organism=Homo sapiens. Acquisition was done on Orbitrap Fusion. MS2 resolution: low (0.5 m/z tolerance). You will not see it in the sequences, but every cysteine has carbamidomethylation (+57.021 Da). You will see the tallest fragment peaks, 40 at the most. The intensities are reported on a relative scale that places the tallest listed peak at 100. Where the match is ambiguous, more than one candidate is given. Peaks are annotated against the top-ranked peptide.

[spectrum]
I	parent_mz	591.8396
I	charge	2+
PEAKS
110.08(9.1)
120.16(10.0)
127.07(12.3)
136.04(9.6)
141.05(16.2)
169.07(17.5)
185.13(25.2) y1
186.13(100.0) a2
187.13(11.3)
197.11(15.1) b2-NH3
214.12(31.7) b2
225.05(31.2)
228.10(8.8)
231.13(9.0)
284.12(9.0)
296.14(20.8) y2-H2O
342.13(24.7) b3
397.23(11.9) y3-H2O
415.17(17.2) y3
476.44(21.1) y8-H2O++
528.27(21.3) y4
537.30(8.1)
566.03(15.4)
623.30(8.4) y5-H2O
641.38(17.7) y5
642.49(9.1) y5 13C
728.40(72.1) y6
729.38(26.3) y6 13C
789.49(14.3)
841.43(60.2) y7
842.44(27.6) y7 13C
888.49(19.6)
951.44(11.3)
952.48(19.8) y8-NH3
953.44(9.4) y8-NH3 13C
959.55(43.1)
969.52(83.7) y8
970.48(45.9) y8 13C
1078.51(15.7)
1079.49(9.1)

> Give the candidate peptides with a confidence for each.
NVQLSLLTER[+10.0083]
Conf.: almost certain

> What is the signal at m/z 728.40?
At m/z 728.40: y6, corresponding to the last 6 residues (SLLTER), charge 1+.

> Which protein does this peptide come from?
Double-strand break repair protein MRE11 (MRE11, P49959), residues 443 to 452.

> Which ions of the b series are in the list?
b2 and b3.